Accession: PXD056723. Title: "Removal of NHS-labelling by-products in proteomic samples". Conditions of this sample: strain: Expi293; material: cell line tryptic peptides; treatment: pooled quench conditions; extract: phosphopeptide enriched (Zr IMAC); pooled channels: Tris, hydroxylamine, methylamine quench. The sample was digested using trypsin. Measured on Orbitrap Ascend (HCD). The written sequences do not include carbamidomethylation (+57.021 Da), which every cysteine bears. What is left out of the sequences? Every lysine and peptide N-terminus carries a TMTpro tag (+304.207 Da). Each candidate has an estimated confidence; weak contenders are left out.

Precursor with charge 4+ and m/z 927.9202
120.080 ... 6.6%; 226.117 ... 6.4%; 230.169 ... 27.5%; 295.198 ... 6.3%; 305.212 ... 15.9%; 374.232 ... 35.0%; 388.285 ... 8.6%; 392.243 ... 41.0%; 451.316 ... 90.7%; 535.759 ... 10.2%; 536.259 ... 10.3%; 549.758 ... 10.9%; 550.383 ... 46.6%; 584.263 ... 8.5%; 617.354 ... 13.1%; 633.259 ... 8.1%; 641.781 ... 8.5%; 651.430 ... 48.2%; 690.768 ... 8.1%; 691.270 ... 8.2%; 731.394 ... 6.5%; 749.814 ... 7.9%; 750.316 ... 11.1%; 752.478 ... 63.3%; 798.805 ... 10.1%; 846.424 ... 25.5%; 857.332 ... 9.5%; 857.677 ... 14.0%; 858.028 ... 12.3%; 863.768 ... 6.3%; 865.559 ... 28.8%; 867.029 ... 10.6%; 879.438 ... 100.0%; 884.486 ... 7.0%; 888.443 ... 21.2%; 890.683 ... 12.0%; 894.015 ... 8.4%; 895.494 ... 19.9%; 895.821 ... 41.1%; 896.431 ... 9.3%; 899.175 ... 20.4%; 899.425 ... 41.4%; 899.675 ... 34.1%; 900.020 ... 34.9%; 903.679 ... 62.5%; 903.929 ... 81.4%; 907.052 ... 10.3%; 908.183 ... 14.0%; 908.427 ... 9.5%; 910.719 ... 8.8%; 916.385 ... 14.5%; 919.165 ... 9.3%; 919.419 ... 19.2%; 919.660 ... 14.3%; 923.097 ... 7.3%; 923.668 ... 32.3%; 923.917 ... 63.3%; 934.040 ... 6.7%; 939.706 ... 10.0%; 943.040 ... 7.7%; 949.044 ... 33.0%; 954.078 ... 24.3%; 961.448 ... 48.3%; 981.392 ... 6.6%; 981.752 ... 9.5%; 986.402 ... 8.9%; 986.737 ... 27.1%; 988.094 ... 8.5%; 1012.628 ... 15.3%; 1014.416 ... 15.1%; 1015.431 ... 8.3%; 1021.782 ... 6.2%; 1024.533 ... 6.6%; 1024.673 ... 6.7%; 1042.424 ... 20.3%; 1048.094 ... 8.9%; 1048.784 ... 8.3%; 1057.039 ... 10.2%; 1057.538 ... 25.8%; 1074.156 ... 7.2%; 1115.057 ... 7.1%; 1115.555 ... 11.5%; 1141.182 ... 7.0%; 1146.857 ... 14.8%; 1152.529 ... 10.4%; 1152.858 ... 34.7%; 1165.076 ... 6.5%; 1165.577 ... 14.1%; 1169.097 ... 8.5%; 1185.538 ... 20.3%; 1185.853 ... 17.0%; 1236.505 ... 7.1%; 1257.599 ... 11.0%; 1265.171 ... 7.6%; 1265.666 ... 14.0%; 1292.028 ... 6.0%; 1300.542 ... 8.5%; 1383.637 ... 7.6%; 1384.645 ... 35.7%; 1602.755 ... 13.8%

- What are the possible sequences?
  SPQNDDHS(ph)DTDSEENRDNQQFLTTVK
Confidence: 98%

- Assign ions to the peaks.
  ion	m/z
Imm-F	120.080
tag ion	305.212
b1	392.243
y1	451.316
b7^2	549.758
y2	550.383
b8-98^2	584.263
b3	617.354
b8^2	633.259
b9-98^2	641.781
y3	651.430
b9^2	690.768
b9^2 M+1	691.270
b4	731.394
b11-98^2	749.814
b11-98^2 M+1	750.316
y4	752.478
b11^2	798.805
b5	846.424
y5	865.559
y12^2	884.486
precursor-17^4	923.668
precursor-17^4 M+1	923.917
b6	961.448
b22^3	986.402
b22^3 M+1	986.737
y6	1012.628
y15^2	1057.039
y17^2	1165.076
y17^2 M+1	1165.577

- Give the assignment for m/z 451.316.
  m/z 451.316, ion y1, the last residue (K), charge 1+.

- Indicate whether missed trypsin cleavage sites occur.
  Number missed: 1, directly after R16.